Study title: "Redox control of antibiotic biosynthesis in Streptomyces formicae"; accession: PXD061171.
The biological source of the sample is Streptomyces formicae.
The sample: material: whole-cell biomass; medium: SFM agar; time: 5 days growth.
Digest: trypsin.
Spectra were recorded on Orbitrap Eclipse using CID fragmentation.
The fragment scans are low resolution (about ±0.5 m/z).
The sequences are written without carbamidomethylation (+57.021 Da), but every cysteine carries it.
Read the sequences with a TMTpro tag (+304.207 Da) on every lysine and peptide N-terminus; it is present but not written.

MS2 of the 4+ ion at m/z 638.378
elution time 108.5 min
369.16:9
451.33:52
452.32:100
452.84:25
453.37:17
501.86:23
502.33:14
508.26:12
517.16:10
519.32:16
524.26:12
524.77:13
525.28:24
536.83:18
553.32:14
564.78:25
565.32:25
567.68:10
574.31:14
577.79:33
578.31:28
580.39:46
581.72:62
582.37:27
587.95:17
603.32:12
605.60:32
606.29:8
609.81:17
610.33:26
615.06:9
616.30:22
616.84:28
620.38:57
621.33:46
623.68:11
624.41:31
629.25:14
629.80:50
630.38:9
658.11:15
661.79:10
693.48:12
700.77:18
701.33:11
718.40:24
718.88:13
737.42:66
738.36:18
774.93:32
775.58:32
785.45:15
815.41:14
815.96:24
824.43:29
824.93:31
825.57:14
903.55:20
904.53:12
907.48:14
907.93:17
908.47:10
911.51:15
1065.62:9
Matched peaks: y1 at 451.33; y5++ at 452.32; y2 at 580.39; b3-H2O at 606.29; b3 at 624.41; b10++ at 661.79; y3 at 693.48; b11++ at 718.40; b4 at 737.42; b4 isotope at 738.36; b12++ at 774.93; b13++ at 824.93; y5 at 903.55; y5 isotope at 904.53; y14++ at 907.48
Candidate: STMLPGTCLGLLVPILEK (0.90)
PTMs: only the fixed ones | Chemical formula: C103[13C]14H202N22[15N]4O31S2 | Theoretical neutral mass: 2549.4822 Da | Explained intensity: 32% | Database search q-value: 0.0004 | Protein: GDP-mannose 6-dehydrogenase (KY5_0166c, A0A291Q116) | Species: Streptomyces formicae